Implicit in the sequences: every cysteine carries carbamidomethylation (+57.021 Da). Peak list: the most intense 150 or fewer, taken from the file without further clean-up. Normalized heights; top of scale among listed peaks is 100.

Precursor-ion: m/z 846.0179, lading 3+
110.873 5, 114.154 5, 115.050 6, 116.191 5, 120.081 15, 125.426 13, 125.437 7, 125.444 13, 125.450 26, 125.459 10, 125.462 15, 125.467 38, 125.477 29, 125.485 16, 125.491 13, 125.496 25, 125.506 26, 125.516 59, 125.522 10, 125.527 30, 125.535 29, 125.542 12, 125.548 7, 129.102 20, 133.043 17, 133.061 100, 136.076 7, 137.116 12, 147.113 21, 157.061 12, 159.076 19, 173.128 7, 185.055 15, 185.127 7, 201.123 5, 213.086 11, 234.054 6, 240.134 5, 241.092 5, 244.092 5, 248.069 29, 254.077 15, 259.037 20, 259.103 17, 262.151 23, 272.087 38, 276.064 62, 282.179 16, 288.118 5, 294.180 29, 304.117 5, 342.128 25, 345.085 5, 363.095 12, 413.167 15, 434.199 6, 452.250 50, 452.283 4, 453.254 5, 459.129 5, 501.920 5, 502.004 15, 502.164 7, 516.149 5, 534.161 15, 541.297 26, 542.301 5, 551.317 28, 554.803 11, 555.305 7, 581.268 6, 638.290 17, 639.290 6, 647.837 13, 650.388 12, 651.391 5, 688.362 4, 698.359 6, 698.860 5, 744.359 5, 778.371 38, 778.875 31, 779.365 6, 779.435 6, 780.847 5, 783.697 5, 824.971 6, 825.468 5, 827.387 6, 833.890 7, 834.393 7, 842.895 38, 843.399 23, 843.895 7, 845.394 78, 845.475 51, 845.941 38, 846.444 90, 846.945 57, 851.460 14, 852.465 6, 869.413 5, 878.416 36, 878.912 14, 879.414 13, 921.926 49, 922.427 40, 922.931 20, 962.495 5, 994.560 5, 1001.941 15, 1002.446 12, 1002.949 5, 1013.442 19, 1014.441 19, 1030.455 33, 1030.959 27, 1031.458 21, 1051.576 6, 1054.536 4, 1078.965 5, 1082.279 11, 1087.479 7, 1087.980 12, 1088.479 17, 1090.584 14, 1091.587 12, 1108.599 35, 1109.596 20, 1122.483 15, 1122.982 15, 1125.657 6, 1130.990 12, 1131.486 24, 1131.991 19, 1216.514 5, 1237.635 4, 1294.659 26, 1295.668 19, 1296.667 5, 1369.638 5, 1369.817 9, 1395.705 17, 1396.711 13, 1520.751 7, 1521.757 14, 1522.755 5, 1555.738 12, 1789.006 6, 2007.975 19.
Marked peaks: 147.113 is y1 +K, 294.180 is y2 +F, 452.250 is y4 +GT, 551.317 is y5 +V, 650.388 is y6 +V, 779.435 is y7 +E, 994.560 is y9 +SK, 1051.576 is y10 +G, 1108.599 is y11 +G, 554.803 is y11^2+, 1237.635 is y12 +E, 1294.659 is y13 +G, 647.837 is y13^2+, 1395.705 is y14 +T, 698.359 is y14^2+, 1555.738 is y15 +C, 778.371 is y15^2+, 842.895 is y16^2+ +E, 878.416 is y17^2+ +A, 921.926 is y18^2+ +S, 1001.941 is y19^2+ +C, 1030.455 is y20^2+ +G, 1087.479 is y21^2+ +N, 1130.990 is y22^2+ +S, 276.064 is b2 +DC, 363.095 is b3 +S, 534.161 is b5 +NG, 129.102 is y1-H2O, 1090.584 is y11-H2O, 833.890 is y16-H2O^2+, 869.413 is y17-H2O^2+, 1078.965 is y21-NH3^2+, 1122.483 is y22-NH3^2+, 345.085 is b3-H2O, 459.129 is b4-H2O, 516.149 is b5-H2O, 248.069 is a2, 241.092 is int. SNG-H2O, 244.092 is int. GEG, 259.103 is int. SNG, 288.118 is int. SAE, 120.081 is imm(F), 133.043 is imm(C(cam)), 453.254 is y4 M+1, 555.305 is y11^2+ M+1, 651.391 is y6 M+1, 698.860 is y14^2+ M+1, 778.875 is y15^2+ M+1, 834.393 is y16-H2O^2+ M+1, 843.399 is y16^2+ M+1, 843.895 is y16^2+ M+2, 878.912 is y17^2+ M+1, 879.414 is y17^2+ M+2, 922.427 is y18^2+ M+1, 922.931 is y18^2+ M+2, 1002.446 is y19^2+ M+1, 1002.949 is y19^2+ M+2, 1030.959 is y20^2+ M+1, 1031.458 is y20^2+ M+2, 1087.980 is y21^2+ M+1, 1088.479 is y21^2+ M+2, 1091.587 is y11-H2O M+1, 1109.596 is y11 M+1, 1122.982 is y22-NH3^2+ M+1, 1131.486 is y22^2+ M+1, 1131.991 is y22^2+ M+2, 1295.668 is y13 M+1, 1296.667 is y13 M+2, 1396.711 is y14 M+1
Peptide: DCSNGCSAECTGEGGSKEVVGTFK 99%
Modifications: only the fixed ones; Share of listed intensity explained: 46%; Source protein: Branched-chain-amino-acid aminotransferase, cytosolic (BCAT1, P54687); Residues: 3-26; Protein's organism: Homo sapiens; Residues whose order the peaks leave open: D1-C2, S16-K17, G21-T22

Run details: The sample originates from Homo sapiens. The sample: material: Burkitt lymphoma cells; extract: whole proteome; method: Q Exactive LC-MS/MS. Protease: trypsin. For these spectra the fragmentation method was HCD.